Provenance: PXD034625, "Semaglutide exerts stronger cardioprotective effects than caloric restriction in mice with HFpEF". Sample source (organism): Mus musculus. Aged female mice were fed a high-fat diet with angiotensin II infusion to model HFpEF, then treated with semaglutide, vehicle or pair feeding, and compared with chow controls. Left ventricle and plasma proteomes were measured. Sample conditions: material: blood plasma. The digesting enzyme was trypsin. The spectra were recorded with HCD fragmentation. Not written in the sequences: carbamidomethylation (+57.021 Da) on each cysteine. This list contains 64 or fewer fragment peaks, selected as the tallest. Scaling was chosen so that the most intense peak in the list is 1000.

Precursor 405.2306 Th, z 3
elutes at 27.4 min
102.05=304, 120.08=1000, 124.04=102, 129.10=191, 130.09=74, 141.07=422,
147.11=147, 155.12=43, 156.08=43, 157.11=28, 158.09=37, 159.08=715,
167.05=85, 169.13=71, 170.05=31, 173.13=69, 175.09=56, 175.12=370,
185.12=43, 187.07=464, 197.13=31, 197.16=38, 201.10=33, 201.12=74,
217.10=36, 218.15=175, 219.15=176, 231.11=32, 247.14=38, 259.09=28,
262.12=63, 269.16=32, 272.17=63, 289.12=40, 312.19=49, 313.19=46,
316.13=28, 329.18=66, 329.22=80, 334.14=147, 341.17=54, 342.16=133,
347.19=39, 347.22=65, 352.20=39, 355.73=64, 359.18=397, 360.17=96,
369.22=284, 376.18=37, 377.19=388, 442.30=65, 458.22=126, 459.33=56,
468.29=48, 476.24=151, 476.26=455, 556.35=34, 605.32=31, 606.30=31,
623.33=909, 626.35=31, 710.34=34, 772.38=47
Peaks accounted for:
| m/z | ion |
|---|---|
| 102.05 | immonium E |
| 129.10 | y(1)-H2O |
| 218.15 | y(2) |
| 476.24 | y(4) |
| 147.11 | y(1) |
| 458.22 | y(4)-H2O |
| 329.22 | b(3) |
| 130.09 | y(1)-NH3 |
| 201.12 | y(2)-NH3 |
| 329.18 | y(3)-H2O |
| 442.30 | b(4) |
| 312.19 | b(3)-NH3 |
| 772.38 | y(7) |
| 313.19 | b(6)²⁺ |
| 347.19 | y(3) |
| 556.35 | b(5) |
Best candidate: KSLLNS(-h2o)LEEAK, 35%; alternatively none of these, 65%
Measured neutral mass: 1212.670 Da